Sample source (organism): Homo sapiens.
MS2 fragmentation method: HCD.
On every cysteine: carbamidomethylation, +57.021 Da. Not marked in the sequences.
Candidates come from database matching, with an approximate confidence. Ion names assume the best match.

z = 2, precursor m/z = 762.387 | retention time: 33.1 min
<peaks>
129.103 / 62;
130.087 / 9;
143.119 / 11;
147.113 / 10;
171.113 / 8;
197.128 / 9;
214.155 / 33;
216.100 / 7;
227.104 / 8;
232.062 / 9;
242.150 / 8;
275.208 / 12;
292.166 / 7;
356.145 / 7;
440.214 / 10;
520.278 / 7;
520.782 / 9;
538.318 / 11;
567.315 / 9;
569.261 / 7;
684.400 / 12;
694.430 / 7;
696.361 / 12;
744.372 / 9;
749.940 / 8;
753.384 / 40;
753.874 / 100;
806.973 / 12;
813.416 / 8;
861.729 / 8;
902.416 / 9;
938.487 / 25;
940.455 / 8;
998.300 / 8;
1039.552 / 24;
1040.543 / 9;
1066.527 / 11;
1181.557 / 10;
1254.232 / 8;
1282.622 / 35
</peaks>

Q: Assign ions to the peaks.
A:
129.103 → y1-H2O+
130.087 → y1-NH3+
147.113 → y1+
214.155 → a2+
242.150 → b2+
275.208 → y2+
292.166 → int(YK)
440.214 → b4-H2O+
567.315 → y4+
569.261 → b5-NH3+
696.361 → y5+
753.384 → precursor-H2O++
753.874 → precursor-NH3++
938.487 → y7+
1181.557 → y9+
1282.622 → y10+

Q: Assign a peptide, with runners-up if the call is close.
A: {"QLTDQELEEYKK": "99%"}

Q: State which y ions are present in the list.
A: y1, y2, y4, y5, y7, y9 and y10.

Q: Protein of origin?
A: Beta-adducin (ADD2, P35612), residues 559 to 570.

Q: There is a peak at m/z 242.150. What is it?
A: At m/z 242.150 the ion is b2+, which denotes the first 2 residues (QL), charge 1+.

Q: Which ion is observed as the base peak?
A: m/z 753.874 is assigned as precursor-NH3++, that is, the whole peptide after loss of ammonia.